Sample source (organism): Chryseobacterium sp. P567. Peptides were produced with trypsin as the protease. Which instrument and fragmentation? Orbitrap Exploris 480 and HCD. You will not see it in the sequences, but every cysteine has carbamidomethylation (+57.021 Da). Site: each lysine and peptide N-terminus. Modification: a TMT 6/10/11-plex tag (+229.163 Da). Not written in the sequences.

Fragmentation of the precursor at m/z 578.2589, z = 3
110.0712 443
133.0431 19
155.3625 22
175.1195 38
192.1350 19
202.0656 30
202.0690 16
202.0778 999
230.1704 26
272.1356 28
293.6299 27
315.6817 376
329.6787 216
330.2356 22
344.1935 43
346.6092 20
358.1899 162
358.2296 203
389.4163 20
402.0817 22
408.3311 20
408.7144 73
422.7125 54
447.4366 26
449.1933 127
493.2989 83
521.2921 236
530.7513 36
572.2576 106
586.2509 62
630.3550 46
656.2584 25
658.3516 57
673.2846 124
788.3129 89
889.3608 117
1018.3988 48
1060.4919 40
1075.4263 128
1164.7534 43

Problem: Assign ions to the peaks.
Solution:
  175.1195 y1 +R
  449.1933 y3 +CN
  586.2509 y4 +H
  293.6299 y4 2+
  673.2846 y5 +S
  788.3129 y6 +D
  889.3608 y7 +T
  1018.3988 y8 +E
  1075.4263 y9 +G
  358.2296 b1 +Q
  521.2921 b2 +Y
  658.3516 b3 +H
  329.6787 b3 2+
  358.1899 b4 2+ +G
  422.7125 b5 2+ +E
  1060.4919 b7 +TD
  530.7513 b7 2+
  272.1356 y2-NH3
  656.2584 y5-NH3
  330.2356 a1
  493.2989 a2
  630.3550 a3
  572.2576 prec-H2O 3+
  110.0712 imm. H
  133.0431 imm. C(cam)
  230.1704 cleaved tag

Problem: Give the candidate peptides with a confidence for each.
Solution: QYHGETDSHCNR
Match confidence: confident
Also possible: -